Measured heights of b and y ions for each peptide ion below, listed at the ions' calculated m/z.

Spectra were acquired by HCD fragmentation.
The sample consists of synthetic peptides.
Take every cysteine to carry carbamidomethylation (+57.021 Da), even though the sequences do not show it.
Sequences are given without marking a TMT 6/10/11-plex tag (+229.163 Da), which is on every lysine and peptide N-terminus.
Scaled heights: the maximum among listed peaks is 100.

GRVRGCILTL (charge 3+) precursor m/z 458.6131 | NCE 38
  132.102 54 = y1
  222.150 4 = b2²⁺
  233.150 52 = y2
  287.192 4 = b1
  349.735 14 = b4²⁺
  378.246 18 = b5²⁺
  443.293 5 = b2
  458.261 38 = b6²⁺
  514.803 100 = b7²⁺
  571.345 48 = b8²⁺
  621.869 8 = b9²⁺

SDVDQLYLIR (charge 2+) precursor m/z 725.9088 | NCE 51
  175.119 55 = y1
  288.203 8 = y2
  317.202 13 = b1
  401.287 5 = y3
  432.229 79 = b2
  531.298 26 = b3
  564.350 3 = y4
  646.325 100 = b4
  677.434 2 = y5
  774.383 37 = b5
  805.493 5 = y6
  887.467 4 = b6

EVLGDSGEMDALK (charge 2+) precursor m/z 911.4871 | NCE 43
  359.213 100 = b1
  376.276 44 = y1
  458.281 51 = b2
  489.360 16 = y2
  560.397 35 = y3
  571.365 20 = b3
  628.387 8 = b4
  675.424 8 = y4
  743.414 32 = b5
  806.464 6 = y5
  830.446 5 = b6
  887.467 5 = b7
  935.507 1 = y6
  992.528 2 = y7
  1016.510 8 = b8
  1079.560 6 = y8
  1147.550 2 = b9
  1251.609 4 = y10
  1262.577 12 = b10
  1333.614 3 = b11
  1364.693 2 = y11

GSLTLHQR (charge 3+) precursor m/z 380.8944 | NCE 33
  175.119 37 = y1
  220.622 56 = y3²⁺
  277.164 7 = y4²⁺
  303.178 43 = y2
  374.224 65 = b2
  440.236 100 = y3
  487.308 40 = b3
  553.320 38 = y4
  588.355 38 = b4
  654.368 19 = y5
  701.440 7 = b5

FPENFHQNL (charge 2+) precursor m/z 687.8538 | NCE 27
  132.102 1 = y1
  246.145 2 = y2
  374.203 14 = y3
  377.239 17 = b1
  501.256 31 = b6²⁺
  511.262 11 = y4
  565.285 100 = b7²⁺
  603.334 6 = b3
  622.307 61 = b8²⁺
  658.331 2 = y5
  717.377 10 = b4
  772.374 3 = y6
  864.445 28 = b5
  998.469 8 = y8
  1001.504 28 = b6
  1129.563 1 = b7

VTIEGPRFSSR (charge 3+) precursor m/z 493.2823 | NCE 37
  175.119 46 = y1
  262.151 7 = y2
  329.239 36 = b1
  349.183 22 = y3
  375.206 5 = y6²⁺
  403.717 100 = y7²⁺
  430.286 95 = b2
  491.798 9 = b7²⁺
  496.251 47 = y4
  524.780 3 = y9²⁺
  543.370 64 = b3
  575.304 23 = y10²⁺
  608.848 7 = b9²⁺
  652.353 22 = y5
  672.413 53 = b4
  729.434 22 = b5
  806.427 6 = y7
  935.469 4 = y8
  1149.601 3 = y10

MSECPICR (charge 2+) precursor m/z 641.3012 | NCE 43
  175.119 82 = y1
  335.150 13 = y2
  361.211 43 = b1
  448.234 38 = y3
  545.286 31 = y4
  577.285 74 = b3
  705.317 36 = y5
  737.316 100 = b4
  834.360 18 = y6
  921.392 24 = y7
  947.453 7 = b6
  1107.483 15 = b7

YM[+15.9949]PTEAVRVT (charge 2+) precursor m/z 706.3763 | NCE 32
  393.234 3 = b1
  540.269 2 = b2
  545.341 2 = y5
  597.313 3 = b8²⁺
  646.847 1 = b9²⁺
  674.383 100 = y6
  872.484 2 = y8

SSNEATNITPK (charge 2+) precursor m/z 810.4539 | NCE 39
  317.202 15 = b1
  376.276 22 = y1
  404.234 7 = b2
  473.328 100 = y2
  518.277 12 = b3
  574.376 22 = y3
  647.320 27 = b4
  687.460 5 = y4
  718.357 19 = b5
  819.405 16 = b6
  902.551 5 = y6
  933.448 43 = b7
  1046.532 16 = b8
  1147.579 14 = b9